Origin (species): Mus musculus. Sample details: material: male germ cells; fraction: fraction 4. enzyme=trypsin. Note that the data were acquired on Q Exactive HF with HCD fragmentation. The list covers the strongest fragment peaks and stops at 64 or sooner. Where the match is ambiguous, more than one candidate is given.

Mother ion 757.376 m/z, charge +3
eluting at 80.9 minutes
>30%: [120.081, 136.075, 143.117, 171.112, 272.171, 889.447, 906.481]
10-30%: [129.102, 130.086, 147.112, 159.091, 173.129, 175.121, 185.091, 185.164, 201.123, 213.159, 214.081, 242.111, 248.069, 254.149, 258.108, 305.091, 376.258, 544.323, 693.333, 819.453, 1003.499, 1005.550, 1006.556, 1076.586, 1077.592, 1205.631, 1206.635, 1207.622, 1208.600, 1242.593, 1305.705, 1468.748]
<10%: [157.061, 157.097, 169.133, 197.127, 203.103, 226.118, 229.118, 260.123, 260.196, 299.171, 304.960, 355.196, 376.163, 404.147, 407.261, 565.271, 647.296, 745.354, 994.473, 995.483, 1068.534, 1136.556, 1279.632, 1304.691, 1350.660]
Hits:
1. IVFPSANEVFYNPVQEFNR, 90%
PTMs: none; Molecular formula: C106H152N26O30; Monoisotopic mass: 2269.1168 Da; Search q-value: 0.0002; From protein: tRNA (guanine(26)-N(2))-dimethyltransferase (Trmt1, Q3TX08); Protein positions: 65-83
Fragment annotation:
Imm-F 120.081
Imm-Y 136.075
y1 175.121
a2 185.164
b2 213.159
b5 544.323
y4 565.271
y5 693.333
y7 889.447
y8 1003.499